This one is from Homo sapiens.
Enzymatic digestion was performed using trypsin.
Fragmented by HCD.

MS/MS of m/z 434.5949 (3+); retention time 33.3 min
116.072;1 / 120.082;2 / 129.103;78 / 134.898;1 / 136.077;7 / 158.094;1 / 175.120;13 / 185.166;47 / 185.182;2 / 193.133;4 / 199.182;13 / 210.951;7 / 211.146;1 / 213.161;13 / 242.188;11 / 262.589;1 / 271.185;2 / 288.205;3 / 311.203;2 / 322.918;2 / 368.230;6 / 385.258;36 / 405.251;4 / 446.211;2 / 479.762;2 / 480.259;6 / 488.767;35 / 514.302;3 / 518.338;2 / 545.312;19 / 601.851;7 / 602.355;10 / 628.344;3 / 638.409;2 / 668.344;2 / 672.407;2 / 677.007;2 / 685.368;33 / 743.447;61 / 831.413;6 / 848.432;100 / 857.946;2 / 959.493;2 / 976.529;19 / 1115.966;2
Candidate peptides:
  VLIKYGNEPLR | 0.99
Modified residues: none
Formula: C60H100N16O16
Share of listed intensity explained: 67%
Bond coverage: 10 of 10
Source protein: Putative methyltransferase NSUN7 (NSUN7, Q8NE18)
Location: 66-76
Taxon: Homo sapiens
Order not shown by the fragments: none
Identified fragments: 136.077 is imm. Y, 158.094 is y(1)-NH3, 175.120 is y(1), 185.166 is a(2), 193.133 is y(3)^2, 211.146 is int(PL), 213.161 is b(2), 242.188 is int(IK), 288.205 is y(2), 368.230 is y(3)-NH3, 385.258 is y(3), 405.251 is int(IKY), 479.762 is y(8)-H2O^2, 480.259 is y(8)-NH3^2, 488.767 is y(8)^2, 514.302 is y(4), 518.338 is int(LIKY), 545.312 is y(9)^2, 601.851 is y(10)^2, 628.344 is y(5), 668.344 is y(6)-NH3, 685.368 is y(6), 831.413 is y(7)-NH3, 848.432 is y(7), 959.493 is y(8)-NH3, 976.529 is y(8)